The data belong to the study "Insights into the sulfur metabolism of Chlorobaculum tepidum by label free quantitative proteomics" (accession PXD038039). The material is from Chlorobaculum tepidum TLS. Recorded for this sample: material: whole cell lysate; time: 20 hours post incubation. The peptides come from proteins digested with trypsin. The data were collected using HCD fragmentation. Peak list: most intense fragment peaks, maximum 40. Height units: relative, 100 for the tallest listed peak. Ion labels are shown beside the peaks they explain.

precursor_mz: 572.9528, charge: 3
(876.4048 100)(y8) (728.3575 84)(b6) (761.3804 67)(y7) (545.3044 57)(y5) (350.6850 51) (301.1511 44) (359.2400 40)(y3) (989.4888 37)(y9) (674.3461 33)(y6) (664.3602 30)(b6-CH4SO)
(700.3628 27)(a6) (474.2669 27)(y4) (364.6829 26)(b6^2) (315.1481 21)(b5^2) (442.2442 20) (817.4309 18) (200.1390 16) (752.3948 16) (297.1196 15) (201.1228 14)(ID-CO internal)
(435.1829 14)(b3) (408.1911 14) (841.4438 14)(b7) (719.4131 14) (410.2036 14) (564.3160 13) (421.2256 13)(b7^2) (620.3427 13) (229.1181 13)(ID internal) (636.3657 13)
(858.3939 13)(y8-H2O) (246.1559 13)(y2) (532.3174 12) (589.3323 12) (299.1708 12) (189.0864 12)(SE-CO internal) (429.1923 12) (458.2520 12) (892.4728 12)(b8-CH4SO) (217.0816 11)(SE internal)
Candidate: M[+15.9949]MRPPVIDSEADLAR
Estimated probability: 55%
Alternatives: MM[+15.9949]RPPVIDSEADLAR, 40%
Protein's organism: Chlorobaculum tepidum; Measured neutral mass: 1715.837 Da